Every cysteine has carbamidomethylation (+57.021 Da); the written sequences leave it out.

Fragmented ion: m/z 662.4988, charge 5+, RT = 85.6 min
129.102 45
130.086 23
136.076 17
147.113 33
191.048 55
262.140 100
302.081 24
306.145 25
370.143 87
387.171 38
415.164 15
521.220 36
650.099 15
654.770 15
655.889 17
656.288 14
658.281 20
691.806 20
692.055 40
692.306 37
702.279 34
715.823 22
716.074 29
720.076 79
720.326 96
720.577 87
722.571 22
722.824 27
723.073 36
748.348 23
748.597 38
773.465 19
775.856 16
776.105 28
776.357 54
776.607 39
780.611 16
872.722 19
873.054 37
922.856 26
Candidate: [+43.0058]-M[+15.9949]QILVERFKPYCNFDKYDEDHSGDDK
Confidence: very weak
Precursor neutral mass: 3307.458 Da
Peak assignments:
129.102 → y1-H2O
130.086 → y1-NH3
136.076 → imm Y
147.113 → y1
191.048 → b1
262.140 → y2
302.081 → b2-NH3
415.164 → b3-NH3
521.220 → y5
654.770 → y11(2+)
658.281 → y6
702.279 → y17(3+)
922.856 → y15(2+)

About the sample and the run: Protease used: trypsin. Fragment spectra were generated by HCD and measured on Orbitrap Exploris 480.